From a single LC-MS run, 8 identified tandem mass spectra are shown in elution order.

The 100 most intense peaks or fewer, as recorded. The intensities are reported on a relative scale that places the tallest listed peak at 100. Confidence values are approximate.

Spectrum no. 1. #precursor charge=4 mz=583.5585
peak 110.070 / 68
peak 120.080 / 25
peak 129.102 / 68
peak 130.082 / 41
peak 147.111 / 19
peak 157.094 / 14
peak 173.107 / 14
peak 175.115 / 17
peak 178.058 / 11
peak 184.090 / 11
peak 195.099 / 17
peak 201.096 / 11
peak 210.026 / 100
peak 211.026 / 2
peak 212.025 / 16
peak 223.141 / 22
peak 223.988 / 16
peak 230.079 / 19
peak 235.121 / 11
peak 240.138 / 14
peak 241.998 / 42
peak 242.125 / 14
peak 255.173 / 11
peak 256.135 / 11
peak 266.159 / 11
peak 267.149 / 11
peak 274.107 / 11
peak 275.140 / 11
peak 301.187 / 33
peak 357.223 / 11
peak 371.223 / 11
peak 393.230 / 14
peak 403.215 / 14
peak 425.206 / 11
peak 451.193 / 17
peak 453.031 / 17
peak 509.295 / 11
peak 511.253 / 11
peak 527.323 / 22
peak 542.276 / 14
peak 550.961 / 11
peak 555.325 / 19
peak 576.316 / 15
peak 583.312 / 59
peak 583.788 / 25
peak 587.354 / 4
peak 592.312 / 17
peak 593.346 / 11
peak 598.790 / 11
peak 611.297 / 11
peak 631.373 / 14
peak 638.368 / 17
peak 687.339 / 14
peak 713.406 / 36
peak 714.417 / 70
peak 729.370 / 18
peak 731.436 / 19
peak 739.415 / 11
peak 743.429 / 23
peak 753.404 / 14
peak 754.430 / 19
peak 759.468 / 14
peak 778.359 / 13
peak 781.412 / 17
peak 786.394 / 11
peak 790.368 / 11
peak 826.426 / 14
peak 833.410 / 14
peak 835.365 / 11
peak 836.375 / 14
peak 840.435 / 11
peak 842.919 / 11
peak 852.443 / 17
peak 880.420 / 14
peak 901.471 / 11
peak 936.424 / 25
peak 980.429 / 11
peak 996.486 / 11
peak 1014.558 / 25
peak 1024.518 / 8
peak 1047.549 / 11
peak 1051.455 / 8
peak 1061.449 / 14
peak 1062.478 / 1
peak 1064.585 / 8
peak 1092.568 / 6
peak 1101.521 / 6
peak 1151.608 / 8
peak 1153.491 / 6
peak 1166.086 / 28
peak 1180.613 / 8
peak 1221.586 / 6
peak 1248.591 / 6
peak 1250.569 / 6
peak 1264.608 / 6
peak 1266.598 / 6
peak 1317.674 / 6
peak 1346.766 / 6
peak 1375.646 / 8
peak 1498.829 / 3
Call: KGVEEGSITLHPSGIPHGPHPGK
Confidence: probable, 90%
Competing matches: none found
Molecular formula: C103H163N31O31
Precursor error: -3.5 ppm
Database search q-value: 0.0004
Peak identities: 147.11 (y1), 301.19 (y3), 592.31 (y6), 729.37 (y7), 826.43 (y8), 1180.61 (y12), 1317.67 (y13), 687.34 (b7), 901.47 (b9), 1014.56 (b10), 1151.61 (b11), 576.32 (b11²⁺), 753.40 (b15²⁺), 129.10 (y1-H2O), 110.07 (Imm-H)

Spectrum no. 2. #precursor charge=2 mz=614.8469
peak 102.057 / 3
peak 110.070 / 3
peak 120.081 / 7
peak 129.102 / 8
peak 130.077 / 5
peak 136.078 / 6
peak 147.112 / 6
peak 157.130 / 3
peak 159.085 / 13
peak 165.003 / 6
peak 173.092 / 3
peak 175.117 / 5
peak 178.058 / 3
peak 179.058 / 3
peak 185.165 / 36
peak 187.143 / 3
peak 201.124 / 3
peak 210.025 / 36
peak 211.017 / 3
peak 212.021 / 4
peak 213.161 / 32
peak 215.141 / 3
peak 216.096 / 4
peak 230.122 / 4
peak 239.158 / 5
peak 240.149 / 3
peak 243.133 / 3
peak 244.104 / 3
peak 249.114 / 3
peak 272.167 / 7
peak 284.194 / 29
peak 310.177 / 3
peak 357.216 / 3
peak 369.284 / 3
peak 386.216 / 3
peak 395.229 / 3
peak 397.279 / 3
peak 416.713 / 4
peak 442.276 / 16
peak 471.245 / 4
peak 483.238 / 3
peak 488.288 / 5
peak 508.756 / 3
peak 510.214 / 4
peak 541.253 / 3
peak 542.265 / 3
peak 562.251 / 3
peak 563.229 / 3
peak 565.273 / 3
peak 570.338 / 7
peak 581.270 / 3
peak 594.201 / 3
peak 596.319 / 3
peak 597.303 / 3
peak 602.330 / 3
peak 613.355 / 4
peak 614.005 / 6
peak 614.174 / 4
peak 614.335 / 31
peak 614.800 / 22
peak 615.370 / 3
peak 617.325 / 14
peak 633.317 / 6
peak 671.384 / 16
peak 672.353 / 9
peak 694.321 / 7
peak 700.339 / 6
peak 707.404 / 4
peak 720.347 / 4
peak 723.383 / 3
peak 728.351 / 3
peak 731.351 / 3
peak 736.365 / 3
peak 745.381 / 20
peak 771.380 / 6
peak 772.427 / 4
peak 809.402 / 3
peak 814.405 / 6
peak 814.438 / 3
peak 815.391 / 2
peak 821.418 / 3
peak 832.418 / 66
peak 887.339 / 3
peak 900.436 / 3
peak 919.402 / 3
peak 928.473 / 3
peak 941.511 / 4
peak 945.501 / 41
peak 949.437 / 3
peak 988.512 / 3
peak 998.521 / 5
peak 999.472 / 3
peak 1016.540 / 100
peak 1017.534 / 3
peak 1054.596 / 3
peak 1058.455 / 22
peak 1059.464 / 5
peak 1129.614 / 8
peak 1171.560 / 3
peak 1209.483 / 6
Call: VLALSQEEAIR
Confidence: secure, 99%
Competing matches: none found
Molecular formula: C53H93N15O18
Precursor error: -2.5 ppm
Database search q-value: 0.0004
Peak identities: 175.12 (y1), 488.29 (y4), 617.33 (y5), 745.38 (y6), 832.42 (y7), 416.71 (y7²⁺), 945.50 (y8), 1016.54 (y9), 1129.61 (y10), 213.16 (b2), 284.19 (b3), 397.28 (b4), 941.51 (b9), 1054.60 (b10), 728.35 (y6-NH3), 814.41 (y7-H2O), 815.39 (y7-NH3), 928.47 (y8-NH3), 998.52 (y9-H2O), 185.17 (a2), 369.28 (a4), 201.12 (int(LS)), 102.06 (Imm-E)

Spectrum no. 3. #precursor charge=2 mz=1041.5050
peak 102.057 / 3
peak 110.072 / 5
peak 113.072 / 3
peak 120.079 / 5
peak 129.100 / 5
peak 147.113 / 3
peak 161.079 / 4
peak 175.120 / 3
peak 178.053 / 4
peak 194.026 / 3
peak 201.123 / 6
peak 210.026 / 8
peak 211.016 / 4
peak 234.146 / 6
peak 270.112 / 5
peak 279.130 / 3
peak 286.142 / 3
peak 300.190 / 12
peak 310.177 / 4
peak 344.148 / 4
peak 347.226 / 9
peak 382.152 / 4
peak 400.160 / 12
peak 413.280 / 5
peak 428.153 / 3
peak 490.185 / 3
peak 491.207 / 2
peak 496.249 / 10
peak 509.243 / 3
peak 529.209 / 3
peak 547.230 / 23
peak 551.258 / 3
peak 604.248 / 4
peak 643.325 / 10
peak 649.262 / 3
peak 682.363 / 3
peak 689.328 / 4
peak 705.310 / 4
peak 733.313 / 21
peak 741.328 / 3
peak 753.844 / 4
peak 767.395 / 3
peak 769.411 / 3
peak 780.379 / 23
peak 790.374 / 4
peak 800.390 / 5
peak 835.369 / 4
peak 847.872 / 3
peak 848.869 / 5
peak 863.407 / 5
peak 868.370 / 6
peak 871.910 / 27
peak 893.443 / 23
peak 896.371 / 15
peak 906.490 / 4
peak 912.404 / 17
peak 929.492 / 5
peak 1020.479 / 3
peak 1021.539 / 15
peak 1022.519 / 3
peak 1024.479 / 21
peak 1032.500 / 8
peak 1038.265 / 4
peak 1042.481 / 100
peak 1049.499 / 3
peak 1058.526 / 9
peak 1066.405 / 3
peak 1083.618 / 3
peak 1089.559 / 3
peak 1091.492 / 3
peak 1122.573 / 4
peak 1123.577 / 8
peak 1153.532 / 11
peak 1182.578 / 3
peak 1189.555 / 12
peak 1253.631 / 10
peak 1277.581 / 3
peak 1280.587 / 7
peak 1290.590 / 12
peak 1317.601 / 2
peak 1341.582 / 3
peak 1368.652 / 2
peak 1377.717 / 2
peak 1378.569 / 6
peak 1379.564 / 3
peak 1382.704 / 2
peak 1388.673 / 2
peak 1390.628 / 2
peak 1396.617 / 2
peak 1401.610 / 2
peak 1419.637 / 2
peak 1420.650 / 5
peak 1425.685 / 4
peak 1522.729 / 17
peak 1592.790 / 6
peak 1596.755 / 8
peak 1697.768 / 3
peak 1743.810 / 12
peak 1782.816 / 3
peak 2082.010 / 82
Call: SLVLYSEHEMPNSTFTAR
Confidence: secure, 99%
Competing matches: none found
Molecular formula: C91H140N24O30S
Precursor error: +3.2 ppm
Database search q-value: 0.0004
Peak identities: 175.12 (y1), 682.36 (y6), 893.44 (y8), 1024.48 (y9), 1153.53 (y10), 1290.59 (y11), 1419.64 (y12), 753.84 (y13²⁺), 835.37 (y14²⁺), 1782.82 (y15), 201.12 (b2), 300.19 (b3), 413.28 (b4), 929.49 (b8), 1058.53 (b9), 1189.56 (b10), 1401.61 (y12-H2O), 1032.50 (precursor-H2O²⁺), 2082.01 (precursor), 110.07 (Imm-H), 120.08 (Imm-F)

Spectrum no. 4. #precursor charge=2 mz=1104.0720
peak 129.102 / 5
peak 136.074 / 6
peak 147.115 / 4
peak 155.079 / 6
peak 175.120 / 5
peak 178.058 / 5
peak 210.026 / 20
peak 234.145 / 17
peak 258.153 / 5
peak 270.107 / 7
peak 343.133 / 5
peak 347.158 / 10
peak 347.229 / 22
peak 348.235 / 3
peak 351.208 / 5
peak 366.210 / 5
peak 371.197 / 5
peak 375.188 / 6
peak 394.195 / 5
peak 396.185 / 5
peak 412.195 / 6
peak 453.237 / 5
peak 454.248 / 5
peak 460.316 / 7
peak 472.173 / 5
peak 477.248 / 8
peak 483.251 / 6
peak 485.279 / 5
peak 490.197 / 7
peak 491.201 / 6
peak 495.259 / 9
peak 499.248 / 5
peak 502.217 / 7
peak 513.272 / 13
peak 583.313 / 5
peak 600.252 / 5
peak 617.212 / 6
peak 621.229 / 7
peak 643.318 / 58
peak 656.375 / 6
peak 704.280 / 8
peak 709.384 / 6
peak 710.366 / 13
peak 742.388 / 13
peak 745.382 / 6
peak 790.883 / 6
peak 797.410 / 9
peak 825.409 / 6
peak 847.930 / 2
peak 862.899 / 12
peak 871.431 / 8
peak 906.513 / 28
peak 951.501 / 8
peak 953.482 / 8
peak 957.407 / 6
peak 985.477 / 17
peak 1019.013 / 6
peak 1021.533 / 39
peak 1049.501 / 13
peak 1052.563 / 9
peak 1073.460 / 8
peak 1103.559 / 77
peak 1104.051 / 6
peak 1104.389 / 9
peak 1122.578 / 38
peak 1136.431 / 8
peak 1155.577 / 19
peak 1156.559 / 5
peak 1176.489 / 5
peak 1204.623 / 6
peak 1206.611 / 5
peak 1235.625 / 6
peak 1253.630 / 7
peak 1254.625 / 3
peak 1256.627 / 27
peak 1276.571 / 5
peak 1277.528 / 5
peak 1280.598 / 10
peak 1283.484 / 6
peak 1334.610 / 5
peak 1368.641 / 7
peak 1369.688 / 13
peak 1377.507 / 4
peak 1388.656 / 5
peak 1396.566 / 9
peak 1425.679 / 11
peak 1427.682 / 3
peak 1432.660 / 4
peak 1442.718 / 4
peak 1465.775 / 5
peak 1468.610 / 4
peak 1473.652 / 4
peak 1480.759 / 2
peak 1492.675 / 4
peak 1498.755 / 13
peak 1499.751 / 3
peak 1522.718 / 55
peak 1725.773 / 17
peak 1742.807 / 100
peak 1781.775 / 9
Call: VAGPSTPVEITGLNEVPQAGDR
Confidence: secure, 99%
Competing matches: none found
Molecular formula: C94H155N27O34
Precursor error: +2.9 ppm
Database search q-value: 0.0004
Peak identities: 175.12 (y1), 643.32 (y6), 742.39 (y7), 871.43 (y8), 985.48 (y9), 1155.58 (y11), 1256.63 (y12), 1369.69 (y13), 1498.76 (y14), 847.93 (y16²⁺), 1019.01 (y20²⁺), 513.27 (b6), 709.38 (b8), 951.50 (b10), 1052.56 (b11), 1465.78 (b15), 1480.76 (y14-H2O), 495.26 (b6-H2O), 1499.75 (y14 isotope)

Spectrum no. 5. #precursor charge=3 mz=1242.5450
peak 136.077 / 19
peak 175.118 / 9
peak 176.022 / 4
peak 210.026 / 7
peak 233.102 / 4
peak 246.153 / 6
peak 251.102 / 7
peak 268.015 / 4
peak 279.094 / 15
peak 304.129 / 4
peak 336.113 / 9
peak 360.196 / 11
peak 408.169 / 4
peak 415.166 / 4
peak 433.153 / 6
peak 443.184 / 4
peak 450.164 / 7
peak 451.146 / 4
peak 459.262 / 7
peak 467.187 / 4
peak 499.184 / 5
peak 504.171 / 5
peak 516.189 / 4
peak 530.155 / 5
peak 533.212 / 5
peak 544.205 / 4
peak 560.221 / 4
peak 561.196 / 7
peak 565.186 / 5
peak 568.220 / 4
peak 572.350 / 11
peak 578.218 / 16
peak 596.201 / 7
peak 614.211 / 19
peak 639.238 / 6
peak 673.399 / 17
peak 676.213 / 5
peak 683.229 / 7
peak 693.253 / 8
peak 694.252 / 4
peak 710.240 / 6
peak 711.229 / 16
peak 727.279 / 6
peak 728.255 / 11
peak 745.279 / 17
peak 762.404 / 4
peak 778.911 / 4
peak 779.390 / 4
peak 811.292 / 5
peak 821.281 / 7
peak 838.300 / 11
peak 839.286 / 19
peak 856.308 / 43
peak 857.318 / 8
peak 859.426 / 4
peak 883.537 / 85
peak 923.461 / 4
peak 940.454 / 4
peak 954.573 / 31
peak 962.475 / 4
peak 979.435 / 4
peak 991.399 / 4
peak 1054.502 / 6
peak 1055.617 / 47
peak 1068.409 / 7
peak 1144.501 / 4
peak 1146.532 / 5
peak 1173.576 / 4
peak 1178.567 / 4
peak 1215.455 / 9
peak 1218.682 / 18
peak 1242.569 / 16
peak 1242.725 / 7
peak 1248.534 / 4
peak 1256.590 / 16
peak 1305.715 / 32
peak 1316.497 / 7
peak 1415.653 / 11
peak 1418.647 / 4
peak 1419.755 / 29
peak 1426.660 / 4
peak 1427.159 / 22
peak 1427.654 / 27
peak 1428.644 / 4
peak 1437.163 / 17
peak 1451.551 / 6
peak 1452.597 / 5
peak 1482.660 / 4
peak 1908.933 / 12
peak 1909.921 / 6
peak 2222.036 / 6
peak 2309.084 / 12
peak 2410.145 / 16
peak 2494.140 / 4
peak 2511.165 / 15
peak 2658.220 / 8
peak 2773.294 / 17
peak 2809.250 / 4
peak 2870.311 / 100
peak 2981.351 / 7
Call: YDYGDNQPDFTTSNNNYC[+57.0215]HNSYTAPITLVNAR
Confidence: secure, 99%
Competing matches: none found
Molecular formula: C160H229N45O57S
Precursor error: +0.2 ppm
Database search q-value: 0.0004
Peak identities: 175.12 (y1), 246.15 (y2), 360.20 (y3), 459.26 (y4), 572.35 (y5), 673.40 (y6), 883.54 (y8), 954.57 (y9), 1055.62 (y10), 1218.68 (y11), 1305.72 (y12), 1419.76 (y13), 778.91 (y14²⁺), 940.45 (y16²⁺), 1054.50 (y18²⁺), 2222.04 (y19), 2309.08 (y20), 2410.15 (y21), 2511.17 (y22), 2658.22 (y23), 2773.29 (y24), 2870.31 (y25), 279.09 (b2), 499.18 (b4), 614.21 (b5), 728.26 (b6), 856.31 (b7), 1215.46 (b10), 1316.50 (b11), 1146.53 (y20-NH3²⁺), 2494.14 (y22-NH3), 1426.66 (y25-H2O²⁺), 1427.16 (y25-NH3²⁺), 2981.35 (y26-NH3), 596.20 (b5-H2O), 710.24 (b6-H2O), 711.23 (b6-NH3), 838.30 (b7-H2O), 839.29 (b7-NH3), 251.10 (a2), 450.16 (int(YGDN)), 451.15 (int(DYGD)), 136.08 (Imm-Y), 857.32 (b7 isotope), 1427.65 (y25-NH3²⁺ isotope)

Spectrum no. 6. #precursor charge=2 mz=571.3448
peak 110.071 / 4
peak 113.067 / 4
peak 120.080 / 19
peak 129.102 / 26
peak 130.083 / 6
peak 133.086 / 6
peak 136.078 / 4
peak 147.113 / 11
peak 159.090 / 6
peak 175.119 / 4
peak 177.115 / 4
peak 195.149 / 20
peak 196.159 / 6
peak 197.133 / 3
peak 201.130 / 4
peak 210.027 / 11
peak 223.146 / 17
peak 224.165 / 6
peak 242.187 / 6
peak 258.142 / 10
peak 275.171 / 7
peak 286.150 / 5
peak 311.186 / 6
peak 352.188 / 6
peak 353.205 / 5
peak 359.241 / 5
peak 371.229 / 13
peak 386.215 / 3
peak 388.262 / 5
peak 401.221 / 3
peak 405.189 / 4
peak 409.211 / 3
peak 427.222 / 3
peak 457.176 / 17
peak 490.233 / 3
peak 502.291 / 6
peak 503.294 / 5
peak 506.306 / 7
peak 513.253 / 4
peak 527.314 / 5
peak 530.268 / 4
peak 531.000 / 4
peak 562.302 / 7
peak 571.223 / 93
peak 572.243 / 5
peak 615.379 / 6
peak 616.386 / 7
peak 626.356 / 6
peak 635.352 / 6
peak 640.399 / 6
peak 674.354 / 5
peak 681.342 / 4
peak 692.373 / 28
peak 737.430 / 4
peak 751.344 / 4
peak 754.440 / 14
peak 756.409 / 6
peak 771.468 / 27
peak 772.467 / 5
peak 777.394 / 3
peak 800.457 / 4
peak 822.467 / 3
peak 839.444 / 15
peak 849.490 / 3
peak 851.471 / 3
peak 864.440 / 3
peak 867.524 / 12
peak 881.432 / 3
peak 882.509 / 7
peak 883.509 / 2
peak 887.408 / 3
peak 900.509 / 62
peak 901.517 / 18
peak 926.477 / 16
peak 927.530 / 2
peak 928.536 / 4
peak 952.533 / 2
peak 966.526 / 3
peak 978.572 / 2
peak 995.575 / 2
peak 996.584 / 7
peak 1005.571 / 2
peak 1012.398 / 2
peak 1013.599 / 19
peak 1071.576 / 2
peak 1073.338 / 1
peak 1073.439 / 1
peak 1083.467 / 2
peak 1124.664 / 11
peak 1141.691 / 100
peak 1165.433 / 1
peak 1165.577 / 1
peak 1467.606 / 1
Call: KLEGVINIQK
Confidence: probable, 90%
Competing matches: none found
Molecular formula: C51H92N14O15
Precursor error: -10.2 ppm
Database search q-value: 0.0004
Peak identities: 147.11 (y1), 275.17 (y2), 388.26 (y3), 502.29 (y4), 615.38 (y5), 771.47 (y7), 900.51 (y8), 1013.60 (y9), 242.19 (b2), 371.23 (b3), 527.31 (b5), 640.40 (b6), 754.44 (b7), 867.52 (b8), 995.58 (b9), 129.10 (y1-H2O), 130.08 (y1-NH3), 258.14 (y2-NH3), 882.51 (y8-H2O), 996.58 (y9-NH3), 737.43 (b7-NH3), 978.57 (b9-NH3), 1141.69 (precursor), 772.47 (y7 isotope), 883.51 (y8-H2O isotope), 901.52 (y8 isotope)

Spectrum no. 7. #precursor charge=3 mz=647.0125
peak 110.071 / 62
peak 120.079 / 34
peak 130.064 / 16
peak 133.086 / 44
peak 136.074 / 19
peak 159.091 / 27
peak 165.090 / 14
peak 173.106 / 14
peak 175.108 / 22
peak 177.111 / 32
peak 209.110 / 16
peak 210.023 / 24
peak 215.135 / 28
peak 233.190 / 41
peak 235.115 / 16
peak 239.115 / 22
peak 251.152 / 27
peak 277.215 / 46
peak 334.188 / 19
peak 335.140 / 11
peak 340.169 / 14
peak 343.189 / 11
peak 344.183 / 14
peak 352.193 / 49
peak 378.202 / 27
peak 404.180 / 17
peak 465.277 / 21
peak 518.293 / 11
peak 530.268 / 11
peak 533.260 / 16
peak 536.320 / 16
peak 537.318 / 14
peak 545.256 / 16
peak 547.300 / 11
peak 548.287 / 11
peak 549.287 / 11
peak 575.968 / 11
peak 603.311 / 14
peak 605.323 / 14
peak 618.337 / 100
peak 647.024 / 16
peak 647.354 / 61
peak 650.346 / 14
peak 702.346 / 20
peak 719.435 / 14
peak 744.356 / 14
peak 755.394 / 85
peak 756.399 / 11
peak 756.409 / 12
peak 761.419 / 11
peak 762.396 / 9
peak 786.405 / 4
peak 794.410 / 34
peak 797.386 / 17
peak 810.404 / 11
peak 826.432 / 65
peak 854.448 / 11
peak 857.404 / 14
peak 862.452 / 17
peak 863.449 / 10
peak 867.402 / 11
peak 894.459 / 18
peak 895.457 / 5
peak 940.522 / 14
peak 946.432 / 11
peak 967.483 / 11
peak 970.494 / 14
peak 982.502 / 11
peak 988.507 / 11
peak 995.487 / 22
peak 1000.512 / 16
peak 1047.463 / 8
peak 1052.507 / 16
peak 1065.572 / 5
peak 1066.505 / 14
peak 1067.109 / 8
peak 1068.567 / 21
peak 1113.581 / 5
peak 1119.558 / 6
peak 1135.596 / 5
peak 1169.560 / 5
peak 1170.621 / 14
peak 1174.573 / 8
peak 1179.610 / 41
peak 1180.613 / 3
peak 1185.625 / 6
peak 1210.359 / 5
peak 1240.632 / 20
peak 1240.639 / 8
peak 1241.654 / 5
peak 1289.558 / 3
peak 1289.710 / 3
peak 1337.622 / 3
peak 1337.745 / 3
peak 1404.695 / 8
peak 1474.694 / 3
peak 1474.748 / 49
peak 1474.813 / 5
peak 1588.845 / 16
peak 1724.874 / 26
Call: LTHLAYATEIAHAMLQR
Confidence: secure, 99%
Competing matches: none found
Molecular formula: C86H139N25O24S
Precursor error: +0.6 ppm
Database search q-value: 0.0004
Peak identities: 547.30 (y4), 618.34 (y5), 755.39 (y6), 378.20 (y6²⁺), 826.43 (y7), 1068.57 (y9), 1240.64 (y11), 702.35 (y12²⁺), 1474.75 (y13), 794.41 (y14²⁺), 1724.87 (y15), 215.14 (b2), 352.19 (b3), 465.28 (b4), 536.32 (b5), 1000.51 (b9), 1113.58 (b10), 762.40 (b14²⁺), 530.27 (y4-NH3), 854.45 (y15-NH3²⁺), 334.19 (b3-H2O), 982.50 (b9-H2O), 548.29 (b10-H2O²⁺), 344.18 (int(TEI)), 110.07 (Imm-H), 136.07 (Imm-Y), 756.40 (y6 isotope)

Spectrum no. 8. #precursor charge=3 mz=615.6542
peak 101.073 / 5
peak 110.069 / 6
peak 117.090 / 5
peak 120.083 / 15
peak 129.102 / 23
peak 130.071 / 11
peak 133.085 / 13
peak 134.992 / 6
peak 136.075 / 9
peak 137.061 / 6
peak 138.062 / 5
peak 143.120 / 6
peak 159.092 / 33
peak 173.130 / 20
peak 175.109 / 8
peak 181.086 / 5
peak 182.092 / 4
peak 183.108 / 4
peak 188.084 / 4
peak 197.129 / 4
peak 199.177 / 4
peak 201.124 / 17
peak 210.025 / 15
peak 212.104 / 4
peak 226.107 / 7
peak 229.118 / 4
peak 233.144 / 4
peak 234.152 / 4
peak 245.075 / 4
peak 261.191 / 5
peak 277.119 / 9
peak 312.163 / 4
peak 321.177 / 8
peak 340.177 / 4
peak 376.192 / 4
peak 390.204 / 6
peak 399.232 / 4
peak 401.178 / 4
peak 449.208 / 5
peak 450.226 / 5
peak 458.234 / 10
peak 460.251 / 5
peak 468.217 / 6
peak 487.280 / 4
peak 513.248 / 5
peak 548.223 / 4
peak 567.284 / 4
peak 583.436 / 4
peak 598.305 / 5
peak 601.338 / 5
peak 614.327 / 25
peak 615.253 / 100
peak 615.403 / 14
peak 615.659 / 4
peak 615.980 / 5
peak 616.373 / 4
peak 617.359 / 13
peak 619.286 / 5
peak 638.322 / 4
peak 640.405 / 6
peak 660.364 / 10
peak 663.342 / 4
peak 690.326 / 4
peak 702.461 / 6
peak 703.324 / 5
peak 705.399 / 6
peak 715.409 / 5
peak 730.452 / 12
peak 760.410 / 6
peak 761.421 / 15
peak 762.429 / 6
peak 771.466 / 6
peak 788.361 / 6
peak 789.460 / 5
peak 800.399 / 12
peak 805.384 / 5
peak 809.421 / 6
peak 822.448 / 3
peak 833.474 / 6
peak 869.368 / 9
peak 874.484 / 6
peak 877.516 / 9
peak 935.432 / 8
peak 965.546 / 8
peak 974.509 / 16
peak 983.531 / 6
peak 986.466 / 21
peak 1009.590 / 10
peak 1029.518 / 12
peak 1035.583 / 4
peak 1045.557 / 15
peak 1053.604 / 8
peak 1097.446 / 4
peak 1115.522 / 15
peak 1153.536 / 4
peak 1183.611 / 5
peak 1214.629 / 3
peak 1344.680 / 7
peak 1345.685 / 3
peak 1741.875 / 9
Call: KVFELLEDAWGVHSSK
Confidence: secure, 99%
Competing matches: none found
Molecular formula: C85H129N21O25
Precursor error: -3.3 ppm
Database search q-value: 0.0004
Peak identities: 321.18 (y3), 458.23 (y4), 800.40 (y7), 986.47 (y9), 1115.52 (y10), 617.36 (b5), 730.45 (b6), 974.51 (b8), 1045.56 (b9), 129.10 (y1-H2O), 1214.63 (b10-NH3), 615.66 (precursor³⁺), 390.20 (int(FEL)), 110.07 (Imm-H), 120.08 (Imm-F), 159.09 (Imm-W)

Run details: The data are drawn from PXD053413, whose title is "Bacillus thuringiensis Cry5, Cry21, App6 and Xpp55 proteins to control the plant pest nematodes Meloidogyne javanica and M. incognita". The biological source of the sample is Bacillus thuringiensis. The protein sample was treated with trypsin for digestion. The instrument used was TripleTOF 6600.